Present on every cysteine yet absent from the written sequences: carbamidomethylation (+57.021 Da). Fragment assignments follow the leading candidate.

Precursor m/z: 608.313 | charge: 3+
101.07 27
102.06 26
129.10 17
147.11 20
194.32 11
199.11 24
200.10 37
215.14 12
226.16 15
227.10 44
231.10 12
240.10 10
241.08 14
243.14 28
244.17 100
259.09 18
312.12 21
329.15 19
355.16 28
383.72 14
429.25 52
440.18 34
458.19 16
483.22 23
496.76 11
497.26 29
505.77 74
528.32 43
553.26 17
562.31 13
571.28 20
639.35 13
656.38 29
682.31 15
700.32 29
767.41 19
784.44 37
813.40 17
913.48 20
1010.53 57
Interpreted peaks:
244.17 y2
505.77 y9^2
1010.53 y9
429.25 y4
227.10 internal-PE
528.32 y5
784.44 y7
440.18 b4-H2O
656.38 y6
700.32 b6
497.26 y9-NH3^2
243.14 internal-Q[Deamidated]L
355.16 internal-PEQ
101.07 a1
102.06 immonium E
199.11 internal-PE-CO
483.22 internal-PEQQ
312.12 b3-NH3
147.11 y1
571.28 b5
913.48 y8
767.41 y7-NH3
329.15 b3
129.10 y1-H2O
813.40 b7
553.26 b5-H2O
458.19 b4
682.31 b6-H2O
226.16 y2-H2O
241.08 b2-NH3
562.31 y10^2
639.35 y6-NH3
215.14 internal-Q[Deamidated]L-CO
496.76 y9-H2O^2
240.10 b2-H2O
Putative IDs:
  QEAQ[Deamidated]LELPEQQVGQPK [0.60]
  Q[Deamidated]EAQLELPEQQVGQPK [0.35]
The doubt is over which residue is modified.
Taxon: Homo sapiens

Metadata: Sample source (organism): Homo sapiens. Proteins were subjected to digestion with trypsin. Acquired with HCD fragmentation.